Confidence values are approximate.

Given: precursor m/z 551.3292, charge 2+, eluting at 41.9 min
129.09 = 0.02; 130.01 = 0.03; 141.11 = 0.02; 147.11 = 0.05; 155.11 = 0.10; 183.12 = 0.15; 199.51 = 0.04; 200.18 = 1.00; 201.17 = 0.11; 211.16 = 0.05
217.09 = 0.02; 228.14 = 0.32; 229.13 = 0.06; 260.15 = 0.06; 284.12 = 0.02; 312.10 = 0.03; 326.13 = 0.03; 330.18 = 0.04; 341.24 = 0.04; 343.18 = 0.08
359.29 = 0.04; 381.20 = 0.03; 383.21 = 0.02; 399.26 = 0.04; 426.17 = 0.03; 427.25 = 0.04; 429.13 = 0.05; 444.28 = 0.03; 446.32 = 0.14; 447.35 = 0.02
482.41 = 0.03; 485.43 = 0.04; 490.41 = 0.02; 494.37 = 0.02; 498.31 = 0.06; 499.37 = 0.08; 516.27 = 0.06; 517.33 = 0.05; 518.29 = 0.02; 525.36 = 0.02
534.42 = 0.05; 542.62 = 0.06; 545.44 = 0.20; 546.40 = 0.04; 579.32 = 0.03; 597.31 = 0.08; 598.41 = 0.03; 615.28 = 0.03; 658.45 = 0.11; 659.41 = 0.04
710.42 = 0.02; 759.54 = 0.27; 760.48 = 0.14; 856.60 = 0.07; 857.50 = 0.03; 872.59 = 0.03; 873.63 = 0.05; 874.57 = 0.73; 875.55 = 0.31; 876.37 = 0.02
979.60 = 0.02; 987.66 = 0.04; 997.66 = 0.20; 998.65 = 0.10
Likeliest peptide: NLDTIVSVIK
Estimated probability: 0.99
PTMs: none | Elemental formula: C49H88N12O16 | Theoretical neutral mass: 1100.6441 Da | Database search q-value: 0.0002 | Protein match: Xylose isomerase (xylA, B8I1T2) | Measured neutral mass: 1100.644 Da | Residues whose order the peaks leave open: none
Marked peaks:
129.09 = 0.02 y1-H2O; 130.01 = 0.03 unassigned; 141.11 = 0.02 unassigned; 147.11 = 0.05 y1; 155.11 = 0.10 unassigned; 183.12 = 0.15 unassigned; 199.51 = 0.04 unassigned; 200.18 = 1.00 a2; 201.17 = 0.11 unassigned; 211.16 = 0.05 b2-NH3
217.09 = 0.02 unassigned; 228.14 = 0.32 b2; 229.13 = 0.06 unassigned; 260.15 = 0.06 y2; 284.12 = 0.02 unassigned; 312.10 = 0.03 unassigned; 326.13 = 0.03 b3-NH3; 330.18 = 0.04 unassigned; 341.24 = 0.04 y3-H2O; 343.18 = 0.08 b3
359.29 = 0.04 y3; 381.20 = 0.03 unassigned; 383.21 = 0.02 unassigned; 399.26 = 0.04 unassigned; 426.17 = 0.03 b4-H2O; 427.25 = 0.04 b4-NH3; 429.13 = 0.05 unassigned; 444.28 = 0.03 b4; 446.32 = 0.14 y4; 447.35 = 0.02 y4 M+1
482.41 = 0.03 unassigned; 485.43 = 0.04 unassigned; 490.41 = 0.02 unassigned; 494.37 = 0.02 unassigned; 498.31 = 0.06 unassigned; 499.37 = 0.08 unassigned; 516.27 = 0.06 unassigned; 517.33 = 0.05 unassigned; 518.29 = 0.02 unassigned; 525.36 = 0.02 unassigned
534.42 = 0.05 unassigned; 542.62 = 0.06 unassigned; 545.44 = 0.20 y5; 546.40 = 0.04 y5 M+1; 579.32 = 0.03 unassigned; 597.31 = 0.08 unassigned; 598.41 = 0.03 unassigned; 615.28 = 0.03 unassigned; 658.45 = 0.11 y6; 659.41 = 0.04 y6 M+1
710.42 = 0.02 unassigned; 759.54 = 0.27 y7; 760.48 = 0.14 y7 M+1; 856.60 = 0.07 y8-H2O; 857.50 = 0.03 unassigned; 872.59 = 0.03 unassigned; 873.63 = 0.05 unassigned; 874.57 = 0.73 y8; 875.55 = 0.31 y8 M+1; 876.37 = 0.02 unassigned
979.60 = 0.02 unassigned; 987.66 = 0.04 y9; 997.66 = 0.20 unassigned; 998.65 = 0.10 unassigned

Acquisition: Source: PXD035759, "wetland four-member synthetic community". The sample: organism: Ruminiclostridium cellulolyticum + Desulfovibrio vulgaris + Methanospirillum hungatei + Methanosaeta concilii; strain: H10 + Hildenborough + JF-1 + GP6; material: cells (quad-culture cell pellet); medium: modified VM medium with 10 g/L cellulose. The digestion used trypsin. Acquired on LTQ Orbitrap Elite with HCD. Low-resolution MS/MS; allow 0.5 m/z on fragment masses.